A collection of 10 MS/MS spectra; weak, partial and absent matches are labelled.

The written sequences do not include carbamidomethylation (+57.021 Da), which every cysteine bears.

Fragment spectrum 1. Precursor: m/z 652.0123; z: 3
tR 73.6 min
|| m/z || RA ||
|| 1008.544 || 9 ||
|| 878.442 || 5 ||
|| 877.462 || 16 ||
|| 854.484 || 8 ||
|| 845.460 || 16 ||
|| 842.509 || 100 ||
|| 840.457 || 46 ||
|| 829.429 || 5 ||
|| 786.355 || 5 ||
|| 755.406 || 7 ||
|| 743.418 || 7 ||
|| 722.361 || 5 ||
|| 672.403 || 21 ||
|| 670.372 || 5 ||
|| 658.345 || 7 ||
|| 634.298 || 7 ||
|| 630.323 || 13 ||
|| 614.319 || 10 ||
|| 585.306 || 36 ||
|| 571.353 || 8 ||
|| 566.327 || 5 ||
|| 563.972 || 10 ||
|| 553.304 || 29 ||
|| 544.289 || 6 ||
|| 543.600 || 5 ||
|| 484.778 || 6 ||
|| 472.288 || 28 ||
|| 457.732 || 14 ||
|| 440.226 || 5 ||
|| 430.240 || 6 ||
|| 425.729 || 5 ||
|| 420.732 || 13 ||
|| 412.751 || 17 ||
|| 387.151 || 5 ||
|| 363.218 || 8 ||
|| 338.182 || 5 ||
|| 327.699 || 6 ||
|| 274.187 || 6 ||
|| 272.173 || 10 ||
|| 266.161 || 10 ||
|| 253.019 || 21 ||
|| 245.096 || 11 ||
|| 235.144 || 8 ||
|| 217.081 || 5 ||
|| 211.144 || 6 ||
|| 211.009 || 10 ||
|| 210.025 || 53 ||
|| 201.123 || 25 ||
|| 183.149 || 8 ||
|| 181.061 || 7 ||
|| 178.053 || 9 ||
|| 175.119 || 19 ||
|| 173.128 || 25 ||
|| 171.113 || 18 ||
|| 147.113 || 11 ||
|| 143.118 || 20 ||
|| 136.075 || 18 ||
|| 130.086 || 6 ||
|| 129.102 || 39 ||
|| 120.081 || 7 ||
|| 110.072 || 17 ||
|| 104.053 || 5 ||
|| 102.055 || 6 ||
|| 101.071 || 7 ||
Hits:
  ISPM[+15.9949]YQLHKPLAEGTPR [99%]
Mass error: +0.4 ppm; Explained intensity: 38%; Residues the ladder does not order: P3-M4, Y5-L7, A12-E13, G14-T15
Assigned peaks:
y8+: 840.457
y15+++: 585.306
y10++: 553.304
a2+: 173.128
b2+: 201.123
y1+: 175.119
Y immonium: 136.075
H immonium: 110.072
y15++: 877.462
y15-CH4SO++: 845.460
y6+: 630.323
y8++: 420.732
y16+++: 614.319
y2+: 272.173
Q immonium: 101.071
y13++: 755.406
y7+: 743.418
y4+: 430.240
E immonium: 102.055
y9++: 484.778
int. PM[+15.9949]YQLH: 786.355
M immonium: 104.053

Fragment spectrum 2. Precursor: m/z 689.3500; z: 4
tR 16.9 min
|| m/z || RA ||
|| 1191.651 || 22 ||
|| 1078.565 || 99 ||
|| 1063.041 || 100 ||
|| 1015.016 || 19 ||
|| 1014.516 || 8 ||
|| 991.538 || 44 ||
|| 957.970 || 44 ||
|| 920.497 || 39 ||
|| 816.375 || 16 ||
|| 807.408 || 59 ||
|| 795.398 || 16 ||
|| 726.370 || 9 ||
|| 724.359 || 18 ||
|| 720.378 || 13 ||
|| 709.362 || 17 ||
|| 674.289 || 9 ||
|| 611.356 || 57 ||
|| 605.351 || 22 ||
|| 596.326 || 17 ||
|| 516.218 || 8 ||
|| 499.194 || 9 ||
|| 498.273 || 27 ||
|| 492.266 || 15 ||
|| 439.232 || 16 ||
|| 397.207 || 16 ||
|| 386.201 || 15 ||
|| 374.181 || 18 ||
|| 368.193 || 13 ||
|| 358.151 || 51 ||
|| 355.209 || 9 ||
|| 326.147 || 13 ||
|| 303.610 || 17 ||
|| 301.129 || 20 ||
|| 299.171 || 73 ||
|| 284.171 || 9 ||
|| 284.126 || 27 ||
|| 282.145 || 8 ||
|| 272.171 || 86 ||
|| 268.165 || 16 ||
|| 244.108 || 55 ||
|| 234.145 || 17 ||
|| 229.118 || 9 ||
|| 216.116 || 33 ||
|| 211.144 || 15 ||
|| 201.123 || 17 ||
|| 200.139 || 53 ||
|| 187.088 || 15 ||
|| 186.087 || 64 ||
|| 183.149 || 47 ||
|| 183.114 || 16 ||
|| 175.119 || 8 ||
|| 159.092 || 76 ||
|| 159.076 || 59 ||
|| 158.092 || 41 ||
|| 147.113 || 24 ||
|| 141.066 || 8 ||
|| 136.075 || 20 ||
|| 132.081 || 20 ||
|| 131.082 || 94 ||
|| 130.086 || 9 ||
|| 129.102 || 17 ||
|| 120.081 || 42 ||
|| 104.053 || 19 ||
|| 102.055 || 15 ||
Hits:
  [+43.0058]-ALTNAVAHVDDMPNALSALSDLHAHK [90%]
Mass error: +5.6 ppm; Explained intensity: 30%; Residues the ladder does not order: A1-V9, D10-A15, A18-L19
Assigned peaks:
y10+: 1078.565
int. NAL: 299.171
y7+: 807.408
a2+: 200.139
y9+: 991.538
b9+: 920.497
y1+: 147.113
y5+: 605.351
y11+: 1191.651
M immonium: 104.053
y1-H2O+: 129.102
y11++: 596.326
int. TNAV: 386.201
y4+: 492.266
y6+: 720.378
y3+: 355.209
y1-NH3+: 130.086
y2+: 284.171

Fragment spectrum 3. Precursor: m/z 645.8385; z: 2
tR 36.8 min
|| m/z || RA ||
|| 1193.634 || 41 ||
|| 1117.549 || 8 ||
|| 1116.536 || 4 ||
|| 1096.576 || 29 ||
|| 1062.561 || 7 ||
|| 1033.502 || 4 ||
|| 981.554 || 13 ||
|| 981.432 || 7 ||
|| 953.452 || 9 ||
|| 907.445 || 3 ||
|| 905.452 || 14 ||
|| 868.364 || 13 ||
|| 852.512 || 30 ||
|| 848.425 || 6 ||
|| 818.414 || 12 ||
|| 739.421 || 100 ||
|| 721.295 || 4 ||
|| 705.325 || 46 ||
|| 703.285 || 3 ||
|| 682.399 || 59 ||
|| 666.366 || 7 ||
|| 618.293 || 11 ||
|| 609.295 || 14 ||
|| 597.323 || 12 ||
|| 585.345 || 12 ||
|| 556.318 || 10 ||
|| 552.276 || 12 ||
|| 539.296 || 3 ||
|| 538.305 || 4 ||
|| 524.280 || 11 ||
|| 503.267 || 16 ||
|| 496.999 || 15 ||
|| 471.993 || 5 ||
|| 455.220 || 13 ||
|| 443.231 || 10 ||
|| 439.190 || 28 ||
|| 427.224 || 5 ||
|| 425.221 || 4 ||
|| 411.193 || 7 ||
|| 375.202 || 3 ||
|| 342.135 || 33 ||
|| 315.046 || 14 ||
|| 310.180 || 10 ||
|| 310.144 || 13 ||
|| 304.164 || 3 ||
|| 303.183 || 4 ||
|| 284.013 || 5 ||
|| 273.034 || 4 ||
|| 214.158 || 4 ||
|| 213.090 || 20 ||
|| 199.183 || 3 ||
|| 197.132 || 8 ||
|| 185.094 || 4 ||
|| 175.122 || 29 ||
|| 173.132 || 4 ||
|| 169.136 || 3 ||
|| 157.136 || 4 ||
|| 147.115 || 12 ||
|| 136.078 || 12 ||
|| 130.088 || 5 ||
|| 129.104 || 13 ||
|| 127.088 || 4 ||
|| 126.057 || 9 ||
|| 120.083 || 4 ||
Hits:
  PPDELGPPLAER [90%]
Mass error: +0.7 ppm; Explained intensity: 58%; Residues the ladder does not order: P8-L9
Assigned peaks:
y7+: 739.421
y6+: 682.399
y11+: 1193.634
int. PDE: 342.135
y8+: 852.512
y1+: 175.122
y10+: 1096.576
b4+: 439.190
int. PD: 213.090
b6+: 609.295
b3+: 310.144
int. PDEL: 455.220
y9+: 981.554
y11++: 597.323
b5+: 552.276
y5+: 585.345
a5+: 524.280
a4+: 411.193
int. PD-CO: 185.094
y2+: 304.164
y3+: 375.202

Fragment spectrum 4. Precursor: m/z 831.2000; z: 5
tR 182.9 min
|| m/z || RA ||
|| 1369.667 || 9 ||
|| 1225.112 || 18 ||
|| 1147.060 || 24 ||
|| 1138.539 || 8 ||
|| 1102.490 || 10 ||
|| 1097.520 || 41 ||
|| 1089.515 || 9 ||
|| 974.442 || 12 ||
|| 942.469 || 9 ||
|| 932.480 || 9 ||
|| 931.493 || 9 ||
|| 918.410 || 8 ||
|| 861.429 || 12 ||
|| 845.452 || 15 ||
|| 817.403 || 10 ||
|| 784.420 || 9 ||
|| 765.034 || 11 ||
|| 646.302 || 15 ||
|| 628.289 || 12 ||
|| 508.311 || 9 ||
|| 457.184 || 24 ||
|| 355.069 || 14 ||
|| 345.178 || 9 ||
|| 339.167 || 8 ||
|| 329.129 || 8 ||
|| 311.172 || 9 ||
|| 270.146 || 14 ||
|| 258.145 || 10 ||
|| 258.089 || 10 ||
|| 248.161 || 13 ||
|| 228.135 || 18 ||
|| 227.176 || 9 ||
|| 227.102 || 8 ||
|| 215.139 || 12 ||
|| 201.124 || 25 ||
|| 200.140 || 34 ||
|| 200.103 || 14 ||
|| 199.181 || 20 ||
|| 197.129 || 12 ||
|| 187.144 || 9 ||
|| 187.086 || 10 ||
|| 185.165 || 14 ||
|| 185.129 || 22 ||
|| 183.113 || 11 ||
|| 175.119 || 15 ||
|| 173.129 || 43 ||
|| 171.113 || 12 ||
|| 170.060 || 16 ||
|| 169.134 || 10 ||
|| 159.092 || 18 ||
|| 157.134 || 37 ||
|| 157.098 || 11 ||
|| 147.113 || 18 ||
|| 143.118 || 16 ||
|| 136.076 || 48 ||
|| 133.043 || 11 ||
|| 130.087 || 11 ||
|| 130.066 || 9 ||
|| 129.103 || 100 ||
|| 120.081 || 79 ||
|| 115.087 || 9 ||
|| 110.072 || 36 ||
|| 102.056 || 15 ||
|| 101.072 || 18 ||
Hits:
  ALSGSTEPCAQLSISSIGVVGTAEDNRSHSAHFFEFLTK at M+1 [80%]
  ALSGSTEPCAQ[+0.9840]LSISSIGVVGTAEDNRSHSAHFFEFLTK [10%]
The extra dalton could be deamidation or an isotope peak.
Assigned peaks for the first candidate:
y1-H2O+: 129.103
F immonium: 120.081
y19++: 1097.520
a2+: 157.134
H immonium: 110.072
y20++: 1147.060
int. PCAQ: 457.184
b2+: 185.129
Q immonium: 101.072
y1+: 147.113
y22++: 1225.112
E immonium: 102.056
b7+: 646.302
y2+: 248.161
b7-H2O+: 628.289
b10+: 974.442
C(cam) immonium: 133.043
y1-NH3+: 130.087
y20+++: 765.034
b11+: 1102.490
int. LSG: 258.145
y6+: 784.420
y7+: 931.493
int. LSGS: 345.178
y4+: 508.311
b4-H2O+: 311.172
y20-NH3++: 1138.539
int. PCA: 329.129

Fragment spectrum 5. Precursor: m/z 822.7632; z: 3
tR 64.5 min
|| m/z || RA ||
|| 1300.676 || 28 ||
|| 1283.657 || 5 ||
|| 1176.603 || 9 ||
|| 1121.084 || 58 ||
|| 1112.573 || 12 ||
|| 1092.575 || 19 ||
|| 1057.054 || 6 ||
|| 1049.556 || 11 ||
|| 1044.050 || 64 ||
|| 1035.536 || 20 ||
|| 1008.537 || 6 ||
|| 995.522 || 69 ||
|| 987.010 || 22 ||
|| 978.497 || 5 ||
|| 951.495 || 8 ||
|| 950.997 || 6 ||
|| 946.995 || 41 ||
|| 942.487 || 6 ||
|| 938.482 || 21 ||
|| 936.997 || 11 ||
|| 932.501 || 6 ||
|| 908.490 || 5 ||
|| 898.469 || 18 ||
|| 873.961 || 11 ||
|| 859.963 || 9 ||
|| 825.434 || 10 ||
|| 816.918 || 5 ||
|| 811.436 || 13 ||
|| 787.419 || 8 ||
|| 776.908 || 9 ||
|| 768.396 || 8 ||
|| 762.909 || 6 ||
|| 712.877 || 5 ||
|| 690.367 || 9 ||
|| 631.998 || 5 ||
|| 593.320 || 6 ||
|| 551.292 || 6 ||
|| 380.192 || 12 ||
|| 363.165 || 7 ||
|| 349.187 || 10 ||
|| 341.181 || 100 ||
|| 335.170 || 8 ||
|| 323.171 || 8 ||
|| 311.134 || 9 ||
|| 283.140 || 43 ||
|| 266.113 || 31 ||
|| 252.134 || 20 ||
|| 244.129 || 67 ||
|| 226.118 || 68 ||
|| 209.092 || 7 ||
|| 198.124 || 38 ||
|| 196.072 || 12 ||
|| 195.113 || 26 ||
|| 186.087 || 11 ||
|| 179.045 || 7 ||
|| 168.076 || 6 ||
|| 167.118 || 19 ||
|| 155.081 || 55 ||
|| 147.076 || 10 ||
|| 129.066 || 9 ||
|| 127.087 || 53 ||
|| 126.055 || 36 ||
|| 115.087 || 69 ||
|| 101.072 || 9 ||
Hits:
  PQGPPPPPQGGRPPRPAQGQQPPQ [90%]
Mass error: +0.1 ppm; Explained intensity: 76%; Residues the ladder does not order: P1-Q2, Q9-R12, P13-Q21
Assigned peaks:
y3+: 341.181
y19++: 995.522
b2+: 226.118
y2+: 244.129
y20++: 1044.050
y22++: 1121.084
int. GP: 155.081
int. GP-CO: 127.087
b3+: 283.140
y18++: 946.995
a2+: 198.124
b3-NH3+: 266.113
y12+: 1300.676
int. PP: 195.113
y19-NH3++: 987.010
y18-NH3++: 938.482
y20-NH3++: 1035.536
int. GPP: 252.134
int. PP-CO: 167.118
y21++: 1092.575
y17++: 898.469
b4+: 380.192
y22-NH3++: 1112.573
int. QG: 186.087
y1+: 147.076
int. GPPP: 349.187
Q immonium: 101.072
y23-NH3++: 1176.603
y1-H2O+: 129.066
b8+: 768.396
y3-H2O+: 323.171
b4-NH3+: 363.165
b2-NH3+: 209.092
y12-NH3+: 1283.657

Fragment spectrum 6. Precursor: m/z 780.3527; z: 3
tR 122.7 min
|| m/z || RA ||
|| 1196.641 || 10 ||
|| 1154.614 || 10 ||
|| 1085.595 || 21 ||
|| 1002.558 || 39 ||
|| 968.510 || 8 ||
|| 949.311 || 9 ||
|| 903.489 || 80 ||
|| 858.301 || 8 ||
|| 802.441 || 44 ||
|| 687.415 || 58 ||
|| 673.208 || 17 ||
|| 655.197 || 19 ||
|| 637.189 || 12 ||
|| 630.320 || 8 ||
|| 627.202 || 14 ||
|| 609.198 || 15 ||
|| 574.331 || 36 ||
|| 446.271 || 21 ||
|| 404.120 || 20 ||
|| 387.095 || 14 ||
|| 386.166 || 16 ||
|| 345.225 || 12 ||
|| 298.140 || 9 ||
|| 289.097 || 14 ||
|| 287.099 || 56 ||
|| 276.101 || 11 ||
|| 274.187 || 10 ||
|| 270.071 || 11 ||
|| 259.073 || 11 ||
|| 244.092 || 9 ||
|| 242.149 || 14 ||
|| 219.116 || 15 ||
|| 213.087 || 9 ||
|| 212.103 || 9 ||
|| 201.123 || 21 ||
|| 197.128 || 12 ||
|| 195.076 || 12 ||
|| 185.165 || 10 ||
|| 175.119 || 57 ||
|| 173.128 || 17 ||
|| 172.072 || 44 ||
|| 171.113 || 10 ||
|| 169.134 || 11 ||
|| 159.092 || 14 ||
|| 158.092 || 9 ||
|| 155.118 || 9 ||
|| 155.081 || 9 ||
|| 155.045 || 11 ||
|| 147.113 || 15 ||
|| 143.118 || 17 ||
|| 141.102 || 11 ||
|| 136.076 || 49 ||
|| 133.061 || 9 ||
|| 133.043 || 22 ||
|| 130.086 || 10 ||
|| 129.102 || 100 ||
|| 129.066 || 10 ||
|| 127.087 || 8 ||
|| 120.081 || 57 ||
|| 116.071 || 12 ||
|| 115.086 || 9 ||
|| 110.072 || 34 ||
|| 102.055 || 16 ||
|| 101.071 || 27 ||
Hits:
  NGDVCQDCIQM[+15.9949]VTDIQTAVR [99%]
Mass error: +0.5 ppm; Explained intensity: 46%; Residues the ladder does not order: N1-G2, C5-C8, I9-M11
Assigned peaks:
y8+: 903.489
y6+: 687.415
y1+: 175.119
b3+: 287.099
b2+: 172.072
y7+: 802.441
y9+: 1002.558
y5+: 574.331
Q immonium: 101.071
C(cam) immonium: 133.043
y4+: 446.271
y10-CH4SO+: 1085.595
int. CQD: 404.120
b4+: 386.166
y3+: 345.225
b2-NH3+: 155.045
b3-NH3+: 270.071
y2+: 274.187
y1-NH3+: 158.092
b8+: 949.311
y11-H2O++: 630.320

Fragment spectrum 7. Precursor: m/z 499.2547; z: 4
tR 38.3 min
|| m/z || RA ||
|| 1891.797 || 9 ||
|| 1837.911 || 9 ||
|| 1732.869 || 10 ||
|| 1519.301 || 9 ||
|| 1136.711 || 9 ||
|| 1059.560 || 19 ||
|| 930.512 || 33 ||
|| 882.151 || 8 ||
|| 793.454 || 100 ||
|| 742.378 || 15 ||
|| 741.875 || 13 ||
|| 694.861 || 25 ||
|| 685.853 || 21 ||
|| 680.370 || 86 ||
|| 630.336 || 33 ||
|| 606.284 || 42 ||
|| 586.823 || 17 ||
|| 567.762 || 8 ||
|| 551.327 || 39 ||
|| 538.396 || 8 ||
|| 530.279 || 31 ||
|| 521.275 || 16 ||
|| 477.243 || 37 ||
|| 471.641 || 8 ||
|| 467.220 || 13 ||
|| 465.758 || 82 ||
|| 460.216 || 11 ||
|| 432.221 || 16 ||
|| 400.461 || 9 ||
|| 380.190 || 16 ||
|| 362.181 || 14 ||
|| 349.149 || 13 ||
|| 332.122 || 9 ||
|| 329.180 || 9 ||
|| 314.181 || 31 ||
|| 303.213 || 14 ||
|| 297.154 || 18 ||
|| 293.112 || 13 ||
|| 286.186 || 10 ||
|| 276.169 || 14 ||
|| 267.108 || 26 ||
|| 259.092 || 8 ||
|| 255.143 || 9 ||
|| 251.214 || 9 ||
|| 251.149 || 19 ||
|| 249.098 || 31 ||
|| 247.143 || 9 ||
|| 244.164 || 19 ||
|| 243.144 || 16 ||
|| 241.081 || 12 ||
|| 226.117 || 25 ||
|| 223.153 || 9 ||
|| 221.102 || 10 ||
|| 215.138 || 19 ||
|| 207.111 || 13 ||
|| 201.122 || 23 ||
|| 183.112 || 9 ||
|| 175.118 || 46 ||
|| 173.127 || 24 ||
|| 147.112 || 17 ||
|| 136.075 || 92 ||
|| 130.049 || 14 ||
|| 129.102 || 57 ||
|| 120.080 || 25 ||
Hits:
  KNAYEESLEHLETFKR [99%]
Mass error: -0.4 ppm; Explained intensity: 77%; Residues the ladder does not order: K1-N2, T13-F14
Assigned peaks:
y6+: 793.454
Y immonium: 136.075
y5+: 680.370
y7++: 465.758
y1+: 175.118
b5+: 606.284
y4+: 551.327
b4+: 477.243
y10++: 630.336
y7+: 930.512
b3+: 314.181
int. EH-H2O: 249.098
y8++: 530.279
int. EH: 267.108
F immonium: 120.080
y11++: 694.861
b2-NH3+: 226.117
int. SL-CO: 173.127
int. SL: 201.122
y11-H2O++: 685.853
int. HL: 251.149
y8+: 1059.560
b3-NH3+: 297.154
y9++: 586.823
y8-H2O++: 521.275
int. LEH: 380.190
b2+: 243.144
y4++: 276.169
int. LEH-H2O: 362.181
y2+: 303.213
int. SLEH: 467.220
int. NAY: 349.149
int. YE: 293.112
int. EE-H2O: 241.081
b4-NH3+: 460.216
a3+: 286.186
int. HL-CO: 223.153
int. SL-H2O: 183.112
int. EE: 259.092

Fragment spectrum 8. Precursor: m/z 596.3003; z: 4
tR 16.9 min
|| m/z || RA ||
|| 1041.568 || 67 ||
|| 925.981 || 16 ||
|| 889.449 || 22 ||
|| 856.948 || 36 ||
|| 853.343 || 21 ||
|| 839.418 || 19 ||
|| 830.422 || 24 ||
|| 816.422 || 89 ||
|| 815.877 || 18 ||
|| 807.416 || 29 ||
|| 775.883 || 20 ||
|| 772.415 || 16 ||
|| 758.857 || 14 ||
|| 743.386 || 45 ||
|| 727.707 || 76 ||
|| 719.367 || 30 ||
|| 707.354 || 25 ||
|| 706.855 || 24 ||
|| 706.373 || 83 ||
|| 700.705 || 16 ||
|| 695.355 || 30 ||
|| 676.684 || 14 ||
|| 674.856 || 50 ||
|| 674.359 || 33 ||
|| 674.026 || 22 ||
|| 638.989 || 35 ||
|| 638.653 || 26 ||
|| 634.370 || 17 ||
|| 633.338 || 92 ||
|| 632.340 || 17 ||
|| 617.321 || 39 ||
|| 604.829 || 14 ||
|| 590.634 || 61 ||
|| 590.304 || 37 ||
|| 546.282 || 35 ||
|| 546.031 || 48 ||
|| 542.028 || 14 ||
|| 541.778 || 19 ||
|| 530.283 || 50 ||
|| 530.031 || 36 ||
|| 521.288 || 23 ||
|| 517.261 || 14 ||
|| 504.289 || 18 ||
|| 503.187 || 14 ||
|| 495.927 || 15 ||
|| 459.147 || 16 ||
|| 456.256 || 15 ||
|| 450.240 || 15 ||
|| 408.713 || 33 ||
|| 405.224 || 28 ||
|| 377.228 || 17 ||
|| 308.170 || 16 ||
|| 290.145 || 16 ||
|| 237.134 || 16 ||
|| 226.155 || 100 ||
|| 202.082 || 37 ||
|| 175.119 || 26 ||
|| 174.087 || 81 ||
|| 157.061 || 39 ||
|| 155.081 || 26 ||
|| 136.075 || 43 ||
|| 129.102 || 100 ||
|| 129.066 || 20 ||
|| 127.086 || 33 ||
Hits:
  NSPGLHVQHM[+15.9949]GTSHGITRPSPR [90%]
Mass error: -2.1 ppm; Explained intensity: 35%; Residues the ladder does not order: N1-S2, G4-L5, H6-V7, T12-R18, P19-P21
Assigned peaks:
y12++: 633.338
a2+: 174.087
y20+++: 727.707
y13-CH4SO++: 674.856
y20++++: 546.031
b2+: 202.082
y17+++ isotope: 638.989
y20++++ isotope: 546.282
y19+++: 695.355
y15-CH4SO++: 807.416
int. PGLH: 405.224
y1+: 175.119
y17+++: 638.653
y13++ isotope: 707.354
y13++: 706.855
y15++: 839.418
int. PGLHV: 504.289
int. GLH: 308.170
y4+: 456.256
y14+++: 517.261
y11++: 604.829

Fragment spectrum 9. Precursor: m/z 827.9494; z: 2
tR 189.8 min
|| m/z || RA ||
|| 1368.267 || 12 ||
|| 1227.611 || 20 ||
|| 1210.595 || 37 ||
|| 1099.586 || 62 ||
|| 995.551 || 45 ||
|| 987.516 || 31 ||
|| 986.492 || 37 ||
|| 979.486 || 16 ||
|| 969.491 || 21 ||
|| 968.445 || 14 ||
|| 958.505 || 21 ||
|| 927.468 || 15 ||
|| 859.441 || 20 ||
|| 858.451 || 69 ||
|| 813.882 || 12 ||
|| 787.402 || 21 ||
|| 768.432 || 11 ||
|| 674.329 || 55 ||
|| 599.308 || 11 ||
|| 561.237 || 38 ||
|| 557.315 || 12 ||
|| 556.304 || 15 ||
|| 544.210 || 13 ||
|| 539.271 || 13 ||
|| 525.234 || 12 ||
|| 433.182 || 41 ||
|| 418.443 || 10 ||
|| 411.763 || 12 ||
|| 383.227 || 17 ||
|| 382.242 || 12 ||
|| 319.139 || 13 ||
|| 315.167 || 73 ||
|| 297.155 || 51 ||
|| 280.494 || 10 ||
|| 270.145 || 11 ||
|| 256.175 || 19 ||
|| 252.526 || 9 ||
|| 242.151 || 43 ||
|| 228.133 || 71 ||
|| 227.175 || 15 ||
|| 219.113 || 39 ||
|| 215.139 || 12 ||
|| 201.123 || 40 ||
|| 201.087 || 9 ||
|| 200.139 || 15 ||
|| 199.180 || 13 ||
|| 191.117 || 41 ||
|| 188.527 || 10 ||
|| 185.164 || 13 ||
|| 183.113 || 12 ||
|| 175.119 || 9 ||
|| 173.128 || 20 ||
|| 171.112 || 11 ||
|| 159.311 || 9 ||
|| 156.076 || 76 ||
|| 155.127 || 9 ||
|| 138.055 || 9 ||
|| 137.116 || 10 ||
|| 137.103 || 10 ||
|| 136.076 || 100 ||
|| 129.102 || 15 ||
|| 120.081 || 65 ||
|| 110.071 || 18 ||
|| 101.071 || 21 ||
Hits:
  LNSLQLQALLQNYH [99%]
Mass error: +0.2 ppm; Explained intensity: 59%; Residues the ladder does not order: L1-N2, L4-Q5
Assigned peaks:
Y immonium: 136.076
y1+: 156.076
b3+: 315.167
b2+: 228.133
y7+: 858.451
y9+: 1099.586
y5+: 674.329
b3-H2O+: 297.155
int. LQ: 242.151
y3+: 433.182
int. SL: 201.123
y4+: 561.237
y8+: 986.492
y6+: 787.402
Q immonium: 101.071
y8-NH3+: 969.491
int. SL-CO: 173.128
H immonium: 110.071
b5+: 556.304
a2+: 200.139
int. LL: 227.175
int. LL-CO: 199.180
y2+: 319.139
y4-NH3+: 544.210
int. SL-H2O: 183.113

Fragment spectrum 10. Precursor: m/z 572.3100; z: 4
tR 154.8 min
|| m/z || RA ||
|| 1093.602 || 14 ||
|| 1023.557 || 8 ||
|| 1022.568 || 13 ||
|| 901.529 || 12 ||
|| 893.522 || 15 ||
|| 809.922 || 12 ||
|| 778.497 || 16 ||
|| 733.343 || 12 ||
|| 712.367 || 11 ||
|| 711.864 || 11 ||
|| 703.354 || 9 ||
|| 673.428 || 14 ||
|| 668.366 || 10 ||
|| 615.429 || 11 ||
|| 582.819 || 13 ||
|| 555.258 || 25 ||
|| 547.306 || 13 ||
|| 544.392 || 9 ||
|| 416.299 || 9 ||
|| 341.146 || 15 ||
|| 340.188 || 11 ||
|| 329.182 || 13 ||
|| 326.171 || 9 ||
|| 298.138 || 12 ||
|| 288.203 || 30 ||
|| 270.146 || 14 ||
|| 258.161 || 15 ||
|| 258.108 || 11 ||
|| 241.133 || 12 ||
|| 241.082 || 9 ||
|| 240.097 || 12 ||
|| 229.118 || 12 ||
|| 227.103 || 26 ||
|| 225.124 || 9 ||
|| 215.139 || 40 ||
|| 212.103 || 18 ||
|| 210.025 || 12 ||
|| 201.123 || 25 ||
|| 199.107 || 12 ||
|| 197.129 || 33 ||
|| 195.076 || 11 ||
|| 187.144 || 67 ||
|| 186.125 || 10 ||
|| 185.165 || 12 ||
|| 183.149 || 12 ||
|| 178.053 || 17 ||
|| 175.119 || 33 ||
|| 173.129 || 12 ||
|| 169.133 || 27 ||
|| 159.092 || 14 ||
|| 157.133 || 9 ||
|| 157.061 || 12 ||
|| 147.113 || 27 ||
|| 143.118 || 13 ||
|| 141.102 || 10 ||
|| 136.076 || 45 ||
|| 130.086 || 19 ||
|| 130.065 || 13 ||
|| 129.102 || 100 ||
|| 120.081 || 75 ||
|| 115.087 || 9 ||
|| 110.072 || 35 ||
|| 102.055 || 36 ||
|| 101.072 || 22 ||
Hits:
  TINPELPVEEAAEDYAKKLR [90%]
Mass error: +9.0 ppm; Explained intensity: 41%; Residues the ladder does not order: T1-I2, P4-L6, P7-V8
Assigned peaks:
a2+: 187.144
Y immonium: 136.076
b2+: 215.139
E immonium: 102.055
y1+: 175.119
b2-H2O+: 197.129
y2+: 288.203
y6+: 778.497
int. NPE: 341.146
y7+: 893.522
y9+: 1093.602
b3+: 329.182
y10++: 582.819
y9++: 547.306
y8+: 1022.568
y14++: 809.922
int. PEL: 340.188
y12++ isotope: 712.367
y12++: 711.864
y5+: 615.429
b6+: 668.366
int. PVE: 326.171
y3+: 416.299
y12-NH3++: 703.354
y4+: 544.392

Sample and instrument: In terms of species, the sample is from Homo sapiens. Fragment ions were generated by HCD.